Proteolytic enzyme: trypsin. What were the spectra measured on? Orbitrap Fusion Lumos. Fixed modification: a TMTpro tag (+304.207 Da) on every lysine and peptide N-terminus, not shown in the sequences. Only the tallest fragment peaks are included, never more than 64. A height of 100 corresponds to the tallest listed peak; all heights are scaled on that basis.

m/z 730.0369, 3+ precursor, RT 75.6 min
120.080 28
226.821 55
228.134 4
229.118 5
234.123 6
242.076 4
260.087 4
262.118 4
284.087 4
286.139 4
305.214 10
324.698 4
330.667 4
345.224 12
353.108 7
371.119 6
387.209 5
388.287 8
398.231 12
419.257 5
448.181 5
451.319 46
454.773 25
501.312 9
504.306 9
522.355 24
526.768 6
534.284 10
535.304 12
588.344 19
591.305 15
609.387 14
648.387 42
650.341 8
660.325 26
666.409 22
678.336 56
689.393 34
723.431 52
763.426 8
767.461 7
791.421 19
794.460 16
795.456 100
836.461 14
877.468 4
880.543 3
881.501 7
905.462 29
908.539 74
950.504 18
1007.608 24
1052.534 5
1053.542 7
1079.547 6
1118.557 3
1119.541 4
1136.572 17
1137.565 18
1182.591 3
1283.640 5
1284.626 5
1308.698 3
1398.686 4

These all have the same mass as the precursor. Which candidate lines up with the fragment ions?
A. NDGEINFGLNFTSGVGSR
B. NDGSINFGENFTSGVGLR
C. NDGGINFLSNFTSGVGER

Best fit: B

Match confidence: 99%
Assignments: [(345.224, "y3 +GLR"), (501.312, "y5 +GV"), (588.344, "y6 +S"), (689.393, "y7 +T"), (836.461, "y8 +F"), (950.504, "y9 +N"), (1079.547, "y10 +E"), (1136.572, "y11 +G"), (1283.640, "y12 +F"), (419.257, "b1 +N"), (534.284, "b2 +D"), (591.305, "b3 +G"), (678.336, "b4 +S"), (791.421, "b5 +I"), (905.462, "b6 +N"), (1052.534, "b7 +F"), (1118.557, "y11-H2O"), (1119.541, "y11-NH3"), (660.325, "b4-H2O"), (650.341, "a4"), (763.426, "a5"), (877.468, "a6"), (242.076, "int DGS-H2O"), (260.087, "int DGS"), (448.181, "int NFGE"), (120.080, "immonium F"), (305.214, "tag ion")]